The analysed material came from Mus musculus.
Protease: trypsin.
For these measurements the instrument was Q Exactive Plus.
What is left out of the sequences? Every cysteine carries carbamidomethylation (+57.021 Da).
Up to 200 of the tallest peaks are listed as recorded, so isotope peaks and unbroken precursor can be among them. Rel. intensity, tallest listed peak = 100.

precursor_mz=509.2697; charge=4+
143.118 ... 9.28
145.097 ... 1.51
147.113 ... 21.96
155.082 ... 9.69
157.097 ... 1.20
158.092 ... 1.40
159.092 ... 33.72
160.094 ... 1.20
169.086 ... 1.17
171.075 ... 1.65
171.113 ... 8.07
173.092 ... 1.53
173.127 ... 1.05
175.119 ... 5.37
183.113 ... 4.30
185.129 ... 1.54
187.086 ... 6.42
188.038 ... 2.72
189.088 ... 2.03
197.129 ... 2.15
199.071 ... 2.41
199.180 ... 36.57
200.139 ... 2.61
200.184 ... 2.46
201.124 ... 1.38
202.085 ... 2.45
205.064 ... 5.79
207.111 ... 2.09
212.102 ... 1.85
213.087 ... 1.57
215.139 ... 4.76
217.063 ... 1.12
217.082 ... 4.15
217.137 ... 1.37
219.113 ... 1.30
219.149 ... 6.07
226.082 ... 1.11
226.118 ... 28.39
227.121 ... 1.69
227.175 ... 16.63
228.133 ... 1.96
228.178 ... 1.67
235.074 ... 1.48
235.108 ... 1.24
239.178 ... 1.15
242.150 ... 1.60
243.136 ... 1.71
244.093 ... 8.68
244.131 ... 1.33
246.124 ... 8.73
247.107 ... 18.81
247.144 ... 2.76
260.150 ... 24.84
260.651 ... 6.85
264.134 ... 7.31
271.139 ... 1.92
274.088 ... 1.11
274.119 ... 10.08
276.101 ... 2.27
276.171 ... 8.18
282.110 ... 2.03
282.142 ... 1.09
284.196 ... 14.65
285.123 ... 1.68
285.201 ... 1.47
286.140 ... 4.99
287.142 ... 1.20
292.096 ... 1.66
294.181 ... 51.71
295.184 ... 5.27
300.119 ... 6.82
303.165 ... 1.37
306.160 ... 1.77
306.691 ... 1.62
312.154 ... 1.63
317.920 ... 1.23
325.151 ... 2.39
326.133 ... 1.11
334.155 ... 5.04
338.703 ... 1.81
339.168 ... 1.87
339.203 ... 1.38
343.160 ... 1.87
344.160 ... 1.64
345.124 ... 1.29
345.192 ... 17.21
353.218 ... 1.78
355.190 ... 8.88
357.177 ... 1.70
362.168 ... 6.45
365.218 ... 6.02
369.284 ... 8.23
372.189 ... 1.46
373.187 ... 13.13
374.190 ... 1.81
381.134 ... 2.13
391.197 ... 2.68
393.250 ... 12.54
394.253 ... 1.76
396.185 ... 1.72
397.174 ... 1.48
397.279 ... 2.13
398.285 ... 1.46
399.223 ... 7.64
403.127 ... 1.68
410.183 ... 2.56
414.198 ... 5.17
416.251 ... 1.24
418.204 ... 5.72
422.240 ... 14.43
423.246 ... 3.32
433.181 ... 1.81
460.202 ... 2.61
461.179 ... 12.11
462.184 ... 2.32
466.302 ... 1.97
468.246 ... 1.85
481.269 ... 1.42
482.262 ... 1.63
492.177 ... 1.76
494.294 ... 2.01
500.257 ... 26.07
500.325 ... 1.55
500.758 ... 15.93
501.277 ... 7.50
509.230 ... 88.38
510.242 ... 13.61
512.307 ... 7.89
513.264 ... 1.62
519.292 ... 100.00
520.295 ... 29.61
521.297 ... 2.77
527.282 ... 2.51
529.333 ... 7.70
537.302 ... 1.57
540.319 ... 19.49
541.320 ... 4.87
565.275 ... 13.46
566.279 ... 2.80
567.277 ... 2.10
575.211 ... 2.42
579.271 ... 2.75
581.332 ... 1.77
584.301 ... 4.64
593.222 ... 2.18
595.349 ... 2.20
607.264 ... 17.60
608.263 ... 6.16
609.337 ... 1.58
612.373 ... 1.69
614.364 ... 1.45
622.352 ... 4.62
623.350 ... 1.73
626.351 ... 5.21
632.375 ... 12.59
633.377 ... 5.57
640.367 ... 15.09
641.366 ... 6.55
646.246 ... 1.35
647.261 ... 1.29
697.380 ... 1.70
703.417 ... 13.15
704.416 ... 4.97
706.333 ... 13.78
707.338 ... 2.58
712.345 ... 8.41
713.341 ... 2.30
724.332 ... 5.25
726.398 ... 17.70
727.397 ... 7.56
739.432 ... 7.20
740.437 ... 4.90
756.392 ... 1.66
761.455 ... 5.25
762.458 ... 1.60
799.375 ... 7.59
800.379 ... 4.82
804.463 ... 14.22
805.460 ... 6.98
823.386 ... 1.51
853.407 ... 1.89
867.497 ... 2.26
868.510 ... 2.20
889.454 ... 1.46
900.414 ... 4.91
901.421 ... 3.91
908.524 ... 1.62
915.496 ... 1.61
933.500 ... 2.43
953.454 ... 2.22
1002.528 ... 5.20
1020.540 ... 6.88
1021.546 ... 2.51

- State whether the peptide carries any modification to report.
  Yes, record oxidation on M10.

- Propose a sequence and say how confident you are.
  * IIGLDQVAGM[+15.9949]SETALPGAFK | secure

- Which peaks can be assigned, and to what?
  143.118 internal-IG-CO, 145.097 internal-TA-CO, 147.113 y1, 155.082 internal-PG, 171.113 internal-IG, 173.092 internal-TA, 183.113 y3++, 185.129 internal-AL, 189.088 internal-SE-CO, 199.071 internal-SE-H2O, 199.180 a2, 200.139 internal-QV-CO, 200.184 a2 M+1, 205.064 internal-GM[+15.9949], 217.063 internal-M[+15.9949]S-H2O, 217.082 internal-SE, 219.113 internal-AF, 226.118 internal-PGA, 227.121 internal-PGA M+1, 227.175 b2, 228.133 internal-QV, 228.178 b2 M+1, 235.074 internal-M[+15.9949]S, 244.093 internal-DQ, 260.150 y5++, 260.651 y5++ M+1, 276.101 internal-AGM[+15.9949], 276.171 y2-H2O, 284.196 b3, 285.201 b3 M+1, 286.140 internal-GLD, 287.142 internal-GLD M+1, 292.096 internal-GM[+15.9949]S, 294.181 y2, 295.184 y2 M+1, 339.203 internal-ALPG, 343.160 internal-DQV, 357.177 internal-LDQ, 365.218 y3, 369.284 a4, 373.187 internal-PGAF, 374.190 internal-PGAF M+1, 397.279 b4, 399.223 internal-IGLD, 414.198 internal-GLDQ, 422.240 y4, 423.246 y4 M+1, 494.294 b5-H2O, 512.307 b5, 519.292 y5, 520.295 y5 M+1, 521.297 y5 M+2, 612.373 a6, 622.352 b6-H2O, 623.350 b6-H2O M+1, 632.375 y6, 633.377 y6 M+1, 640.367 b6, 641.366 b6 M+1, 703.417 y7, 704.416 y7 M+1, 739.432 b7, 740.437 b7 M+1, 804.463 y8, 805.460 y8 M+1, 867.497 b9, 915.496 y9-H2O, 933.500 y9, 1002.528 y10-H2O, 1020.540 y10, 1021.546 y10 M+1

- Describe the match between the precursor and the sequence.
  Against the calculated m/z of 509.2699, the error is -0.3 ppm.

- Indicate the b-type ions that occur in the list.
  b2, b3, b4, b5, b6, b7 and b9.

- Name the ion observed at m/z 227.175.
  m/z 227.175 is labelled b2, which refers to the first 2 residues (II), charge 1+.